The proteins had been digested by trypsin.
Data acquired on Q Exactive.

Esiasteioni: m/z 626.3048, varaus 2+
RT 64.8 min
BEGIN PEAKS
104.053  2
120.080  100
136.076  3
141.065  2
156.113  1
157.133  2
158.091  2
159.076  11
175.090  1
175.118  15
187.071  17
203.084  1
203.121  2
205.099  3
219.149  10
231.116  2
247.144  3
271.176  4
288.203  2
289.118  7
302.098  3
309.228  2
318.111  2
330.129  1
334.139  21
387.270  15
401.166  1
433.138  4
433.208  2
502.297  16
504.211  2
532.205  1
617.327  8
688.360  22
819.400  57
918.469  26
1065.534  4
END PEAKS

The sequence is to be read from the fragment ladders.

At charge 2+, a precursor m/z of 626.3048 gives a neutral mass of 1250.595 Da.

Stepping through the y ions from the C-terminus, beginning from water plus a proton (19.018):
y1 175.118: +156.100 = R
y2 288.203: +113.085 = L/I
y3 387.270: +99.067 = V
y4 502.297: +115.027 = D
y5 617.327: +115.030 = D
y6 688.360: +71.033 = A
y7 819.400: +131.040 = M
y8 918.469: +99.069 = V
y9 1065.534: +147.065 = F
The last y ion falls 186.07 short of MH+, which corresponds to maybe W, or A + D, or E + G; order not shown

For the b series, read from the N-terminus and start from a proton (1.007):
b(n) 187.071: +186.064 = maybe W, or A + D, or E + G; order not shown
b(n) 334.139: +147.068 = F
b(n) 433.208: +99.069 = V

That gives {186.064}FVMADDVLR; these steps do not settle the rest. L is written for L/I.

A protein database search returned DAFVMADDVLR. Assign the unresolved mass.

Gap 186.064 -> DA (186.064)
Its calculated mass is 1250.597 Da, and the precursor gives 1250.595.

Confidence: very high
Identified fragments:
| m/z | ion |
|---|---|
| 175.118 | y1 |
| 288.203 | y2 |
| 387.270 | y3 |
| 502.297 | y4 |
| 617.327 | y5 |
| 688.360 | y6 |
| 819.400 | y7 |
| 918.469 | y8 |
| 1065.534 | y9 |
| 187.071 | b2 |
| 334.139 | b3 |
| 433.208 | b4 |
| 158.091 | y1-NH3 |
| 271.176 | y2-NH3 |
| 159.076 | a2 |
| 175.090 | int MA-CO |
| 203.084 | int MA |
| 203.121 | int VM-CO |
| 219.149 | int FV-CO |
| 231.116 | int VM |
| 247.144 | int FV |
| 302.098 | int ADD |
| 318.111 | int MAD |
| 330.129 | int DDV |
| 401.166 | int ADDV |
| 433.138 | int MADD |
| 104.053 | imm M |
| 120.080 | imm F |